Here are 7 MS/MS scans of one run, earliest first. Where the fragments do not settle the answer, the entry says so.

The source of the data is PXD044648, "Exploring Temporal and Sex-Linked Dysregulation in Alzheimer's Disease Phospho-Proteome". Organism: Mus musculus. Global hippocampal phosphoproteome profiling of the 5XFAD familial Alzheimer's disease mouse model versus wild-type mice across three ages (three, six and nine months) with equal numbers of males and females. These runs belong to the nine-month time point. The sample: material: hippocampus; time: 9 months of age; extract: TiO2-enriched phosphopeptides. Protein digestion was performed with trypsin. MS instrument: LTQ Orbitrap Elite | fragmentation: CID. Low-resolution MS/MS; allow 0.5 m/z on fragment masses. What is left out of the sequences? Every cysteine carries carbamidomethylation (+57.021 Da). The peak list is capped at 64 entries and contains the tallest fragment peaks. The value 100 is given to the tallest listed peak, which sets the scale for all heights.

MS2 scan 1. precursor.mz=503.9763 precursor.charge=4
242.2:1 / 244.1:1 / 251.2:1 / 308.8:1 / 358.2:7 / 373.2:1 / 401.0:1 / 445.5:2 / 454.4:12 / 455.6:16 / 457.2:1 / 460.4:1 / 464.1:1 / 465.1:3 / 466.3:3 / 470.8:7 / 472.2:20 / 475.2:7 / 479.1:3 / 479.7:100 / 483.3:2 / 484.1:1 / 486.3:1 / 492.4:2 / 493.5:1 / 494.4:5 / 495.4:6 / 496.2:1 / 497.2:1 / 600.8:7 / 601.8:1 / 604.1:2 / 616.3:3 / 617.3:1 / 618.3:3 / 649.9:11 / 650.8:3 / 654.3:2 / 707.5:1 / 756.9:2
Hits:
1. REGKEDEAS[Phospho]TDVDEKPK - 75%
2. REGKEDEAST[Phospho]DVDEKPK - 20%
The peaks do not settle the modification site.
Labelled peaks (best match): [(616.3, "y5"), (472.2, "y12 3+"), (756.9, "b13 2+"), (454.4, "b4-NH3"), (649.9, "b11 2+ or y11 2+"), (479.7, "p-H3PO4 4+"), (617.3, "y5 iso1")]

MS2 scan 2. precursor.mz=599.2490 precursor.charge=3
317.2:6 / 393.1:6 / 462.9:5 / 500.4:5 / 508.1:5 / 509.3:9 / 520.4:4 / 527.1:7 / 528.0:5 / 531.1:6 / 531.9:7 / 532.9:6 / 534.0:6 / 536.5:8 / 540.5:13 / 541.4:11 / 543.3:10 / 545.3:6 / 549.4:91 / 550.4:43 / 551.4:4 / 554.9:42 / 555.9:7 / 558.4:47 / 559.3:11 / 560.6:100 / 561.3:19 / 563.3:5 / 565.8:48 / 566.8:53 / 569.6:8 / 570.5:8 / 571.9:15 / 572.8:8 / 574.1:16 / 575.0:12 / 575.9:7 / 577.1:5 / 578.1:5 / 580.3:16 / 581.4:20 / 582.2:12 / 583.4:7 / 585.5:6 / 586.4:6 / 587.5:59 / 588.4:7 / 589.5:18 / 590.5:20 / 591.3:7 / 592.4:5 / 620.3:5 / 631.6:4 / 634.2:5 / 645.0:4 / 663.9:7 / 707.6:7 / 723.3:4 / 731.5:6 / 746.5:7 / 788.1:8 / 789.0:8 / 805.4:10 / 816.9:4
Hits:
1. QS[Phospho]SSSRDDNM[Oxidation]FQIGK - 45%
2. QSS[Phospho]SSRDDNM[Oxidation]FQIGK - 35%
3. QSSS[Phospho]SRDDNM[Oxidation]FQIGK - 5%
The peaks do not settle the modification site.
Labelled peaks (best match): [(317.2, "y3"), (788.1, "b13-H2O 2+"), (566.8, "p-H3PO4 3+")]

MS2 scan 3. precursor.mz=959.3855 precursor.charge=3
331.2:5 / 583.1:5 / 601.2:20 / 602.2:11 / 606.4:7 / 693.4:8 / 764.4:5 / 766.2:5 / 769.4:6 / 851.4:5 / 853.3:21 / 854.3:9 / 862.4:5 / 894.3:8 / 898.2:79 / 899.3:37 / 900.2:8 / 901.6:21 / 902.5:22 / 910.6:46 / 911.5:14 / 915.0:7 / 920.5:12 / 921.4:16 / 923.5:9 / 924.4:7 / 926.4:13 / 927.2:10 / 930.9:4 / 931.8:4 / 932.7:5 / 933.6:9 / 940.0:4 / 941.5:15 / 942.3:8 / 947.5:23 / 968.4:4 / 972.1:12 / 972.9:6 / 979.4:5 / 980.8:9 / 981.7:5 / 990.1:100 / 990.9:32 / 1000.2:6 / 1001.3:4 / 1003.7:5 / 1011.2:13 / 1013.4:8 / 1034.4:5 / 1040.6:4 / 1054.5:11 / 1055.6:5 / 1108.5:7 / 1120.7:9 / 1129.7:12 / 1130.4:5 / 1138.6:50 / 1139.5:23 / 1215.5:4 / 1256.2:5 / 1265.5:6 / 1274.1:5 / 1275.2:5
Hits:
1. EAAEAEPAEPS[Phospho]S[Phospho]PAAEAEGASASSTSSPK - 75%
Labelled peaks: [(331.2, "y3"), (606.4, "y6"), (693.4, "y7"), (764.4, "y8"), (851.4, "y9"), (979.4, "y11"), (1108.5, "y12"), (941.5, "y19 2+"), (990.1, "y20 2+"), (1054.5, "y21 2+"), (1138.6, "y23 2+"), (601.2, "b6"), (769.4, "b8"), (898.2, "b9"), (1013.4, "b20 2+"), (1129.7, "y23-H2O 2+"), (899.3, "b9 iso1")]

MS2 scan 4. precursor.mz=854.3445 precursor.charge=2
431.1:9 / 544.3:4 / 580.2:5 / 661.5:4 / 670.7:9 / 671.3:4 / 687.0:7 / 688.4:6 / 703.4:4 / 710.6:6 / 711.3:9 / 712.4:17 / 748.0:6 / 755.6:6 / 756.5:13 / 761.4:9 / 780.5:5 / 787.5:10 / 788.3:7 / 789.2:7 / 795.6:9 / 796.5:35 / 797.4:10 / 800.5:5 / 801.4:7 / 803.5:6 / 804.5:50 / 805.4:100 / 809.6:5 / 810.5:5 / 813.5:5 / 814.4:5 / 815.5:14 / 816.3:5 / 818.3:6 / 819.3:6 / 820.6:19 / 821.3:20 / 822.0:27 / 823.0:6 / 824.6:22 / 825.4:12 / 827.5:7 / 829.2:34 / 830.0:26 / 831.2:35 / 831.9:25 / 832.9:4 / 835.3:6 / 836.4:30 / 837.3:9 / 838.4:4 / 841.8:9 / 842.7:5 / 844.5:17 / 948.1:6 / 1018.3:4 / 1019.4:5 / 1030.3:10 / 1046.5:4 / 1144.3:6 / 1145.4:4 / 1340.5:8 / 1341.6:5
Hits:
1. GET[Phospho]PVNSTMS[Phospho]IGQAR - 90%
Mods: phosphorylation on T3 and phosphorylation on S10
Mass error: +0.5 ppm
Explained intensity: 25%
Labelled peaks: [(431.1, "y4"), (544.3, "y5"), (711.3, "y6"), (1030.3, "y9"), (1144.3, "y10"), (1340.5, "y12"), (670.7, "y12 2+"), (761.4, "y13 2+"), (1046.5, "y10-H3PO4"), (712.4, "y13-H3PO4 2+"), (580.2, "b6-H3PO4"), (748.0, "b7-NH3"), (805.4, "p-H3PO4 2+"), (1341.6, "y12 iso1")]

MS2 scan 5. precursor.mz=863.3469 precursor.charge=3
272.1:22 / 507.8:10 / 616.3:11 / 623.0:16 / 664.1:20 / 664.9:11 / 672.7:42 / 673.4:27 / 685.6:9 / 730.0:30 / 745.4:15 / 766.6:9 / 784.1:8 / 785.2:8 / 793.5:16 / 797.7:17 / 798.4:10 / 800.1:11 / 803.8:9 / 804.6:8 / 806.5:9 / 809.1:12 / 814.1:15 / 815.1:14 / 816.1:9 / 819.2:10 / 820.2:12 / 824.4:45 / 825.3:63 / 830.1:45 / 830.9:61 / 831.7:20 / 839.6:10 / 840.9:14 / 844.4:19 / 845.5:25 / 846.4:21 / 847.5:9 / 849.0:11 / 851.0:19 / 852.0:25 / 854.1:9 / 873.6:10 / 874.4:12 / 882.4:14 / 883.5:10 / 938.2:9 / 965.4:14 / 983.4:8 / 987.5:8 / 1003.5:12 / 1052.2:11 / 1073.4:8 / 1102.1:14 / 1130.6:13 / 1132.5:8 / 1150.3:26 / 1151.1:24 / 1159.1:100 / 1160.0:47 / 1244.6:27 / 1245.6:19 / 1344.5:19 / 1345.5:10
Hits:
1. RVS[Phospho]VCAETFNPDEEEEDNDPR - 95%
Mods: phosphorylation on S3
Mass error: +0.7 ppm
Explained intensity: 45%
Labelled peaks: [(272.1, "y2"), (616.3, "y5"), (745.4, "y6"), (874.4, "y7"), (1003.5, "y8"), (1132.5, "y9"), (1344.5, "y11"), (672.7, "y11 2+"), (730.0, "y12 2+"), (803.8, "y13 2+"), (854.1, "y14 2+"), (882.4, "b7"), (983.4, "b8"), (1130.6, "b9"), (1244.6, "b10"), (623.0, "b10 2+"), (793.5, "b13 2+"), (1159.1, "b19 2+"), (965.4, "b8-H2O"), (809.1, "b14-H3PO4 2+"), (849.0, "b14-H2O 2+"), (873.6, "b15-H3PO4 2+"), (938.2, "b16-H3PO4 2+"), (830.9, "p-H3PO4 3+"), (883.5, "b7 iso1"), (1245.6, "b10 iso1"), (1345.5, "y11 iso1")]

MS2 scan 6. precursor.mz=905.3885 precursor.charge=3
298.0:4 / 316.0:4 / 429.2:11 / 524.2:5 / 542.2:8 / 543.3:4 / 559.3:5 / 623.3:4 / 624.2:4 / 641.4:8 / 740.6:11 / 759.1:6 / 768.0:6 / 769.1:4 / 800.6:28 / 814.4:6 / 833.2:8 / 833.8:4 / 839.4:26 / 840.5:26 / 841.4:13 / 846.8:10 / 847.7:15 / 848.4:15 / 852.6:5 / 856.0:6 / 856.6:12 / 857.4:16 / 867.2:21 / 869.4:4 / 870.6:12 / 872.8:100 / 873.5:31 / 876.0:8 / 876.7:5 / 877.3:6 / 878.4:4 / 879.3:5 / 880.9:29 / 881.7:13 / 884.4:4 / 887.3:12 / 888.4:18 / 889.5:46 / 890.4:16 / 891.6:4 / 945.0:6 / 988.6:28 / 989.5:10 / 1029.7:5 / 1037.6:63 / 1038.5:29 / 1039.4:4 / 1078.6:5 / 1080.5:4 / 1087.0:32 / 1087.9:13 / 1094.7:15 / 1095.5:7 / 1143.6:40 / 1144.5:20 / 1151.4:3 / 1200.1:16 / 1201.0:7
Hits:
1. DTVIIVSEPS[Phospho]EDEES[Phospho]HDLPSVTR - 55%
2. DTVIIVS[Phospho]EPSEDEES[Phospho]HDLPSVTR - 10%
3. DTVIIVS[Phospho]EPS[Phospho]EDEESHDLPSVTR - 5%
The peaks do not settle the modification site.
Labelled peaks (best match): [(559.3, "y5"), (880.9, "y14 2+"), (1037.6, "y17 2+"), (1087.0, "y18 2+"), (1143.6, "y19 2+"), (1200.1, "y20 2+"), (800.6, "y20 3+"), (867.2, "y22 3+"), (316.0, "b3"), (429.2, "b4"), (641.4, "b6"), (857.4, "b8"), (945.0, "y16-H3PO4 2+"), (988.6, "y17-H3PO4 2+"), (1094.7, "y19-H3PO4 2+"), (524.2, "b5-H2O"), (839.4, "b8-H2O"), (846.8, "b15-H3PO4 2+"), (1029.7, "b18-H3PO4 2+"), (872.8, "p-H3PO4 3+")]

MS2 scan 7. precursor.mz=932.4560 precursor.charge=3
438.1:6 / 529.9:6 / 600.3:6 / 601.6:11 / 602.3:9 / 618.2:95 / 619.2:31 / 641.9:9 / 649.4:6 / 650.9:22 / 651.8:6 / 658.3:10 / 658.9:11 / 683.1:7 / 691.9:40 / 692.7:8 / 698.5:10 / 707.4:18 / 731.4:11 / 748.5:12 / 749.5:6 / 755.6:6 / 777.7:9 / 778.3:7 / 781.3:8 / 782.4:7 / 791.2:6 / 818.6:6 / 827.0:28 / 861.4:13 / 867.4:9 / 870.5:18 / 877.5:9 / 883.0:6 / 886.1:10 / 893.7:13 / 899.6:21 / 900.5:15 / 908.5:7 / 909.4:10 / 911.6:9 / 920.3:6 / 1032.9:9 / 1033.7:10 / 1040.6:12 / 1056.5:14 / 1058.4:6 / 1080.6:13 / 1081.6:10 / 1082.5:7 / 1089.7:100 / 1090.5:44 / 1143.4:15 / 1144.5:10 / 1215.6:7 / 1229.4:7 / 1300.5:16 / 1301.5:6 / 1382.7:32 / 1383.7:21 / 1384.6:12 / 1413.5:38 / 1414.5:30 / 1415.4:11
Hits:
1. RGS[Phospho]GSVDETLFALPAASEPVIPSSAEK - 30%
2. RGSGS[Phospho]VDETLFALPAASEPVIPSSAEK - 30%
3. RGSGSVDET[Phospho]LFALPAASEPVIPSSAEK - 30%
The peaks do not settle the modification site.
Labelled peaks (best match): [(618.2, "y6"), (731.4, "y7"), (1056.5, "y10"), (1143.4, "y11"), (1382.7, "y14"), (691.9, "y14 2+"), (748.5, "y15 2+"), (438.1, "b4"), (1229.4, "b11"), (1300.5, "b12"), (650.9, "b12 2+"), (1413.5, "b13"), (707.4, "b13 2+"), (791.2, "b15 2+"), (827.0, "b16 2+"), (870.5, "b17 2+"), (1032.9, "b20 2+"), (1089.7, "b21 2+"), (600.3, "y6-H2O"), (909.4, "y9-H2O"), (602.3, "b12-H3PO4 2+"), (658.3, "b13-H3PO4 2+"), (778.3, "b16-H3PO4 2+"), (861.4, "b17-H2O 2+"), (886.1, "b18-H3PO4 2+"), (1040.6, "b21-H3PO4 2+"), (1080.6, "b21-H2O 2+"), (619.2, "y6 iso1"), (1144.5, "y11 iso1"), (1301.5, "b12 iso1"), (1383.7, "y14 iso1"), (1414.5, "b13 iso1")]